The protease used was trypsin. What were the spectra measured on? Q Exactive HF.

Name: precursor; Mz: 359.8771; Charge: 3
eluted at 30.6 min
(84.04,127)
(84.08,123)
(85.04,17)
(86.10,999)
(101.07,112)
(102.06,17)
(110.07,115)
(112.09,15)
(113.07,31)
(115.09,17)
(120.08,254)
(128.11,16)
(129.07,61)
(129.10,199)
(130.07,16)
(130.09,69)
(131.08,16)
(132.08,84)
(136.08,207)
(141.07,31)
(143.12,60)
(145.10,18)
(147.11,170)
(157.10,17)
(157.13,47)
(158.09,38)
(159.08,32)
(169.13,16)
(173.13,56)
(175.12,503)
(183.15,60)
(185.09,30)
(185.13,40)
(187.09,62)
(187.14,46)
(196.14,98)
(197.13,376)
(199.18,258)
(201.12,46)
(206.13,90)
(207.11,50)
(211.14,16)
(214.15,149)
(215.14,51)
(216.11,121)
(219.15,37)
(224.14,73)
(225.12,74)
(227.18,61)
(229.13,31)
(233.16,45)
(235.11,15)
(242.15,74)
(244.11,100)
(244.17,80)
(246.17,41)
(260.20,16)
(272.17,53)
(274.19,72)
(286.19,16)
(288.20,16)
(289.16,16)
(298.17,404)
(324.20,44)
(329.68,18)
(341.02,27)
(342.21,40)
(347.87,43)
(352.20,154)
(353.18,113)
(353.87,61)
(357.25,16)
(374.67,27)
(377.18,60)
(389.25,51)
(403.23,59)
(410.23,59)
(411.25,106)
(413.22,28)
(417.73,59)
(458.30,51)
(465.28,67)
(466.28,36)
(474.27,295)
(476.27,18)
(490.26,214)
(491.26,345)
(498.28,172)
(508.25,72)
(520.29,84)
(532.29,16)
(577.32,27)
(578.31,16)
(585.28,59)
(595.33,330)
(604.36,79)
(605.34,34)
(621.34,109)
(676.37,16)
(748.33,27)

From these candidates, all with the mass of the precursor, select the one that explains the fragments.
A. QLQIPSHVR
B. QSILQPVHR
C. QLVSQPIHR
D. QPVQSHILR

QLQIPSHVR, candidate A. Match counts for b and y ions: 8 for A, 3 for B, 2 for C and 2 for D.

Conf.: 99%
Fragment ions: Imm-L/I (86.10) | y1 (175.12) | y5^2 (298.17) | y5 (595.33) | y4 (498.28) | b3-H2O (352.20) | a2 (214.15) | Imm-Q-NH3 (84.04) | Imm-H (110.07) | b3-NH3 (353.18) | a1 (101.07) | y3 (411.25) | y3^2 (206.13) | b2 (242.15) | b2-NH3 (225.12) | b2-H2O (224.14) | y2 (274.19) | b4-H2O (465.28) | p-H2O^3 (353.87) | internal IP-CO (183.15) | y7-NH3^2 (410.23) | a3 (342.21) | y1-NH3 (158.09) | y8-H2O^2 (466.28) | internal PS (185.09) | y5-H2O (577.32) | internal PS-CO (157.10) | y5-NH3 (578.31) | y5-H2O^2 (289.16) | internal IP (211.14) | Imm-R-NH3 (112.09)